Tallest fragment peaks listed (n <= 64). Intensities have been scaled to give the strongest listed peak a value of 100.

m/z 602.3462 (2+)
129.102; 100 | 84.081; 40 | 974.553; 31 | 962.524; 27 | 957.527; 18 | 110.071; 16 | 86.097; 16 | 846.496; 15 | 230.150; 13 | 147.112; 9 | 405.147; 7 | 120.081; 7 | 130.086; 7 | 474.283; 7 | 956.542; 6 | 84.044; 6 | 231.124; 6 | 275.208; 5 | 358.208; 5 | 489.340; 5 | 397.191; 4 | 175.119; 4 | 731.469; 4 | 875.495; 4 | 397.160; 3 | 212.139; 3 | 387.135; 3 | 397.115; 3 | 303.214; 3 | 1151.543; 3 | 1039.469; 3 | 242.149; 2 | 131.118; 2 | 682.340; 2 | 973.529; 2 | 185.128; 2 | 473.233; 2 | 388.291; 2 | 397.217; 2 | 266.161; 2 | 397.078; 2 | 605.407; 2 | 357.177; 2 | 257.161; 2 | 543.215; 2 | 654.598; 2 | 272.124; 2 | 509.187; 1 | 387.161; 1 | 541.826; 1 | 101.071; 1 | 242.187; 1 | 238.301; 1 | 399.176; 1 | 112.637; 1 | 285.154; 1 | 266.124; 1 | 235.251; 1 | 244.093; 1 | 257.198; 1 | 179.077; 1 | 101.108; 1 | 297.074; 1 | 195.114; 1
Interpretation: TKQDLETLKK (90%)
Calculated mass: 1202.6871 Da | Bonds covered: 7 of 9 | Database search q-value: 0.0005 | Residues the ladder does not order: T1-K2, L5-E6
Fragment assignments: 147.112: y1, 275.208: y2, 388.291: y3, 489.340: y4, 731.469: y6, 846.496: y7, 974.553: y8, 230.150: b2, 358.208: b3, 473.233: b4, 129.102: y1-H2O, 130.086: y1-NH3, 257.198: y2-H2O, 956.542: y8-H2O, 957.527: y8-NH3, 212.139: b2-H2O, 357.177: int QDL, 84.044: imm E-H2O, 84.081: imm K-NH3, 86.097: imm L/I, 101.071: imm Q, 101.108: imm K

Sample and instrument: Taxon: Schistosoma mansoni. Sample conditions: material: esophageal fragment; time: adult, 45 days after mouse infection. Enzyme used for proteolysis: trypsin.